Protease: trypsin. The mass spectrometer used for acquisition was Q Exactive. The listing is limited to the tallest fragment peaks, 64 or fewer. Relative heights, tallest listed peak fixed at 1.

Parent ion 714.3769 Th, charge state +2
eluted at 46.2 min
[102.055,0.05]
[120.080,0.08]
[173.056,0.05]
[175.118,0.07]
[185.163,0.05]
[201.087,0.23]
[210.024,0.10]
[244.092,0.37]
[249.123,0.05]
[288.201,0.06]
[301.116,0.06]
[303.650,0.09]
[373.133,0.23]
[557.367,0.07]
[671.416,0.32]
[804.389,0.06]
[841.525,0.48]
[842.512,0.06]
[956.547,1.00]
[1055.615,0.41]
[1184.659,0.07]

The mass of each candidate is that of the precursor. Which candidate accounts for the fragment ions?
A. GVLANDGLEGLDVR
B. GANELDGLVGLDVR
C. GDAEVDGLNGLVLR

C, namely GDAEVDGLNGLVLR. The b and y ions that match come to 1 for A, 1 for B and 10 for C.

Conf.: 99%
Annotated peaks: 956.55 is y_9+, 841.53 is y_8+, 1055.62 is y_10+, 244.09 is b_3+, 671.42 is y_6+, 373.13 is b_4+, 201.09 is internal AE, 1184.66 is y_11+, 175.12 is y_1+, 288.20 is y_2+, 102.06 is immonium E, 173.06 is b_2+